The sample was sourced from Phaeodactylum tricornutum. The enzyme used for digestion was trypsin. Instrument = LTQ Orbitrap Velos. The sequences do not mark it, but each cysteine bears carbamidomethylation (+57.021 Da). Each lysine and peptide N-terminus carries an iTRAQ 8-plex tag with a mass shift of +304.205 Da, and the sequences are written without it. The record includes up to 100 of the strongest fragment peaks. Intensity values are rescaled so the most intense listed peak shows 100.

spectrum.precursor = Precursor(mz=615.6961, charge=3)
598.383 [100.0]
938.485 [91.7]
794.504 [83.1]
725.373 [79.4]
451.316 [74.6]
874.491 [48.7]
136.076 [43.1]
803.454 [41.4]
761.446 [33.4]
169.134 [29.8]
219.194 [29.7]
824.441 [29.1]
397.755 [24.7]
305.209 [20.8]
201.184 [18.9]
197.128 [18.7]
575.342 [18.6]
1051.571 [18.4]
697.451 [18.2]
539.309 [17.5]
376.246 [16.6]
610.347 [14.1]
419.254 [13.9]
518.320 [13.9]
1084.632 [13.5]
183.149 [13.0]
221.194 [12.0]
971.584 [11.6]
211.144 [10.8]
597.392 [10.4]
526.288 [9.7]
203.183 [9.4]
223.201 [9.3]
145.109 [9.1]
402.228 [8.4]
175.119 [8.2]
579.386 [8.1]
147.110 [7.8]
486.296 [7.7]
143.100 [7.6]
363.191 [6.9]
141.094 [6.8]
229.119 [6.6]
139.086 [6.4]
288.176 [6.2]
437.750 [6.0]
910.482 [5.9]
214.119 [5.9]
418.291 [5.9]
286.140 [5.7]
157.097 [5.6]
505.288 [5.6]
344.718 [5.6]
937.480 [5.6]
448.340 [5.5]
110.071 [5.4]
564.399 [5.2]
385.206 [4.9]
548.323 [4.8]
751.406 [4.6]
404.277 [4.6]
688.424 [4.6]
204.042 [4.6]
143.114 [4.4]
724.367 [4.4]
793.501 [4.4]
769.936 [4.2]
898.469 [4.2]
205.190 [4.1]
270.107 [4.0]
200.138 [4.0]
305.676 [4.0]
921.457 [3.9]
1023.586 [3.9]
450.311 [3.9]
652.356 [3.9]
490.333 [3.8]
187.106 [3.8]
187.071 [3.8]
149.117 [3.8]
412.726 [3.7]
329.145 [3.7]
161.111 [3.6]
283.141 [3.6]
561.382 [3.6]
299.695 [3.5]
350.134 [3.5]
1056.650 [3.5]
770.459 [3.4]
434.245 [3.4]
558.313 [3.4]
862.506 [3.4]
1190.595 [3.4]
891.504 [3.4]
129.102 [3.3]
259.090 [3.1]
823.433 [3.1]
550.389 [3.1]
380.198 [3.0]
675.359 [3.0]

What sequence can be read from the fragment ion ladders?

The neutral mass of the precursor (m/z 615.6961, 3+) is 1844.066 Da.

For the y series, read from the C-terminus and start from water plus a proton (19.018):
y1 451.316: +432.298 = K(+304.21)
y2 598.383: +147.067 = F
y3 697.451: +99.068 = V
y4 794.504: +97.053 = P
Delta (MH+ - last y): 1050.57 = residues left unassigned

The b series is read from the N-terminus and starts from a proton (1.007):
b1 376.246: +375.239 = A with the terminal +304.21
b2 539.309: +163.063 = Y
b3 610.347: +71.038 = A
b4 725.373: +115.026 = D
b5 824.441: +99.068 = V
b6 938.485: +114.044 = N
b7 1051.571: +113.086 = L/I

The matched peptide is AYADVNIPVFK, calculated mass 1844.066 Da. Note that the steps do not separate L from I.

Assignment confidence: near certain
Ion assignments:
136.076	Imm-Y
169.134	internal PV-CO
183.149	internal IP-CO
187.071	internal AD
197.128	internal PV
211.144	internal IP
214.119	internal VN
286.140	internal ADV
299.695	y2^2
305.209	intact tag
329.145	internal DVN
350.134	internal YAD
376.246	b1
397.755	y4^2
451.316	y1
539.309	b2
598.383	y2
610.347	b3
697.451	y3
725.373	b4
794.504	y4
824.441	b5
910.482	a6
921.457	b6-NH3
938.485	b6
1051.571	b7